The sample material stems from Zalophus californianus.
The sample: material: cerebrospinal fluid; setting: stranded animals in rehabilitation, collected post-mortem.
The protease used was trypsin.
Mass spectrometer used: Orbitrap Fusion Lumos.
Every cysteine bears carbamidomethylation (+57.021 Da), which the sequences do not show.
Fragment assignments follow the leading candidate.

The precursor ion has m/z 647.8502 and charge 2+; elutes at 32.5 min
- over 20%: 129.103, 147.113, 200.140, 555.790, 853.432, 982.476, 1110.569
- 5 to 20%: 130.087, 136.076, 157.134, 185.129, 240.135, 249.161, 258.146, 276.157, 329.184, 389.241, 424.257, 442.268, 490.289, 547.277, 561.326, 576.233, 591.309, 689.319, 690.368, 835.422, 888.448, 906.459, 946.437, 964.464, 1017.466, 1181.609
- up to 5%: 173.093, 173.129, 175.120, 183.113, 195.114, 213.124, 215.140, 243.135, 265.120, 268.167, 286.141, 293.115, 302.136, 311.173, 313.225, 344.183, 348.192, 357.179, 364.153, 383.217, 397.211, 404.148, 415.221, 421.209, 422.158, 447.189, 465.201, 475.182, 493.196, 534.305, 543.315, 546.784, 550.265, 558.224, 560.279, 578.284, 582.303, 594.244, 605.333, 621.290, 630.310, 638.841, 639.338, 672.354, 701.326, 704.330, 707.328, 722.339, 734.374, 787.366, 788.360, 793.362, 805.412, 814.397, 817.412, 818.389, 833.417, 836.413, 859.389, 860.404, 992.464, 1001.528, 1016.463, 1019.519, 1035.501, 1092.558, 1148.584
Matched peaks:
y1-H2O: 129.103
y1-NH3: 130.087
imm. Y: 136.076
y1: 147.113
a2: 157.134
int AT: 173.093
b2: 185.129
int AK: 200.140
int TL: 215.140
int LE: 243.135
y2-H2O: 258.146
int EY-CO: 265.120
y2: 276.157
int EY: 293.115
int EAT: 302.136
int AKE-H2O: 311.173
b3: 313.225
int AKE: 329.184
int TLE: 344.183
int YEA: 364.153
y3: 389.241
int EYE-H2O: 404.148
int EATL: 415.221
int KEY: 421.209
int EYE: 422.158
b4-H2O: 424.257
b4: 442.268
int YEAT: 465.201
y4: 490.289
int EYEA: 493.196
y5-H2O: 543.315
y9-H2O++: 546.784
y9-NH3++: 547.277
y9++: 555.790
y5: 561.326
y10-H2O++: 582.303
y10++: 591.309
b5: 605.333
p-H2O++: 638.841
p-NH3++: 639.338
y6-H2O: 672.354
y6: 690.368
b6: 734.374
b7: 805.412
y7-H2O: 835.422
y7-NH3: 836.413
y7: 853.432
b8-H2O: 888.448
b8: 906.459
y8-H2O: 964.464
y8: 982.476
b9-H2O: 1001.528
y9-H2O: 1092.558
y9: 1110.569
b10: 1148.584
y10: 1181.609
Top hit: LAKEYEATLEK (99%)
PTMs: none | Theoretical neutral mass: 1293.6816 Da | Precursor error: +3.3 ppm | Share of listed intensity explained: 82% | Bond coverage: 10 of 10 | Protein: Albumin (ALB, A0A6J2DJK1) | Position in protein: 373-383 | Precursor neutral mass: 1293.686 Da